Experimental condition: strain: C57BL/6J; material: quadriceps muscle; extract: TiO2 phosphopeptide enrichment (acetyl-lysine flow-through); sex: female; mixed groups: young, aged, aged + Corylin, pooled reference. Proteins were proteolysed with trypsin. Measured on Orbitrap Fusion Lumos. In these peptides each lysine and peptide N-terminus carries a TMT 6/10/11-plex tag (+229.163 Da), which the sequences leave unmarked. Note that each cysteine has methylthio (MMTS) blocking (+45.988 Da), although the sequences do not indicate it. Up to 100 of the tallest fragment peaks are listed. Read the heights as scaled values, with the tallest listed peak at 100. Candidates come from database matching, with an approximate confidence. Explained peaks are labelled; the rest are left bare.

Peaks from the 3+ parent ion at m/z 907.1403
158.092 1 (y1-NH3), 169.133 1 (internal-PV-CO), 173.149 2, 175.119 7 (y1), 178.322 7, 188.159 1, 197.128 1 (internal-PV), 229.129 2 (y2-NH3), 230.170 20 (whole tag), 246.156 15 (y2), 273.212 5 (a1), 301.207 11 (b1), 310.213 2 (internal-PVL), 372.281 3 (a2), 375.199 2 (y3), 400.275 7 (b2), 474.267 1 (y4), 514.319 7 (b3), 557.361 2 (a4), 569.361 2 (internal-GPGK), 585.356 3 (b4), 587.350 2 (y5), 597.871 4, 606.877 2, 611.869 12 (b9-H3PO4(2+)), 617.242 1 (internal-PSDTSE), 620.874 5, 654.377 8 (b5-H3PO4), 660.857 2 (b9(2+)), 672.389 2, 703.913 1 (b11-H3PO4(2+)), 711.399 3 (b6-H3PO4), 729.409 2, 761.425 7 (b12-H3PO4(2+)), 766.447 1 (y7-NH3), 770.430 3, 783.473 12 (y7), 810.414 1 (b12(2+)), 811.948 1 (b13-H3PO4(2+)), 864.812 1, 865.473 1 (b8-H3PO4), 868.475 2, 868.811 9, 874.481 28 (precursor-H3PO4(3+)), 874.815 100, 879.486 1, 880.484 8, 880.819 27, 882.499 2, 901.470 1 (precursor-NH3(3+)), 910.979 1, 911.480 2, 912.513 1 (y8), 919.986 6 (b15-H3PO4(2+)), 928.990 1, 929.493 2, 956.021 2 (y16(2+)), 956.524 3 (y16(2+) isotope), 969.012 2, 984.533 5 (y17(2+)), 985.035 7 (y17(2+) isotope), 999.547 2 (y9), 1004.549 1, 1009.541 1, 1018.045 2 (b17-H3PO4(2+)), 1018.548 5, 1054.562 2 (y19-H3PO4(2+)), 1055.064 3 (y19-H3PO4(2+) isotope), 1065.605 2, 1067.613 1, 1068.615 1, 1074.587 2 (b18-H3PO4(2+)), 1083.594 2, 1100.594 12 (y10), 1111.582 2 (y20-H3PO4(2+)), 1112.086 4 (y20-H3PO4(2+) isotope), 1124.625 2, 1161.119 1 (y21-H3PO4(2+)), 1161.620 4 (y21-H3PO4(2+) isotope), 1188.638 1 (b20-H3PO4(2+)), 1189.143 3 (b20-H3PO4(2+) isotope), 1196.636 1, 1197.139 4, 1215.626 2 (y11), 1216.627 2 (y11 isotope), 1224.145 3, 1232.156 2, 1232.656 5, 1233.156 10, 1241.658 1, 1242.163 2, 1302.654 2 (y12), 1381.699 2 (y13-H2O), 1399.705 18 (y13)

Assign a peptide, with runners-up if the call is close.
* AVNAS(ph)GPGKPSDTSEPVLVEAR, probability 0.99

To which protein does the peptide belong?
Myomesin 2 (Myom2, Q14BI5), residues 889 to 910.

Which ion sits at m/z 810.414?
At m/z 810.414 the ion is b12(2+), which denotes the first 12 residues (AVNASGPGKPSD), charge 2+.

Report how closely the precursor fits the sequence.
m/z (calc) = 907.1404; error = -0.2 ppm.

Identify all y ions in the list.
y1, y2, y3, y4, y5, y7, y8, y9, y10, y11, y12, y13, y16 and y17.